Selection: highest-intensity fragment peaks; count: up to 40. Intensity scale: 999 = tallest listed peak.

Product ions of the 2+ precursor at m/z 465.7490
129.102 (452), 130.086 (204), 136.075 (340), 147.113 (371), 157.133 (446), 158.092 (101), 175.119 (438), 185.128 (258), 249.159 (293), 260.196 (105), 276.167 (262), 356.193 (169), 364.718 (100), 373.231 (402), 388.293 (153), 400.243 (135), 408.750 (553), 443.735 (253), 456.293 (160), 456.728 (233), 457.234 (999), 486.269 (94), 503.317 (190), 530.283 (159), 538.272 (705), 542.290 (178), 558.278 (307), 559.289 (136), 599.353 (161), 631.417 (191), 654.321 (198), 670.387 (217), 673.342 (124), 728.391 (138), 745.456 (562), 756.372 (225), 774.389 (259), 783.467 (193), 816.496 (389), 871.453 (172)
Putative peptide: RTNWPTR
Confidence in the match: 99%
Runners-up: -
Monoisotopic mass: 929.4831 Da; Share of listed intensity explained: 28%; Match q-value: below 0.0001; Protein's organism: Akkermansia muciniphila; Precursor neutral mass: 929.483 Da
Fragment matches:
m/z 457.234: precursor-NH3^2+
m/z 175.119: y1
m/z 558.278: b4
m/z 276.167: y2
m/z 774.389: y6
m/z 756.372: b6
m/z 356.193: y3-NH3
m/z 530.283: a4
m/z 673.342: y5
m/z 158.092: y1-NH3

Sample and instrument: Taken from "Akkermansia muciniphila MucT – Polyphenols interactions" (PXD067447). The sample originates from Akkermansia muciniphila ATCC BAA-835. The study examines how the gut bacterium Akkermansia muciniphila MucT adapts at the proteome level to dietary proanthocyanidins, with attention to iron acquisition and xenosiderophore uptake. Cultures were grown in basal medium with cranberry PACs, grape skin PACs, urolithin A or a vehicle control, in triplicate, and harvested after 12 and 21 hours. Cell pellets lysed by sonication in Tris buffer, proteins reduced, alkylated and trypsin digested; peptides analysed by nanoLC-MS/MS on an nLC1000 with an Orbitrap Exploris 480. Sample details: strain: MucT (ATCC BAA-835); material: cells; medium: basal medium; treatment: vehicle control; time: 21 h. Digest: trypsin. Data were collected with HCD fragmentation on Orbitrap Exploris 480.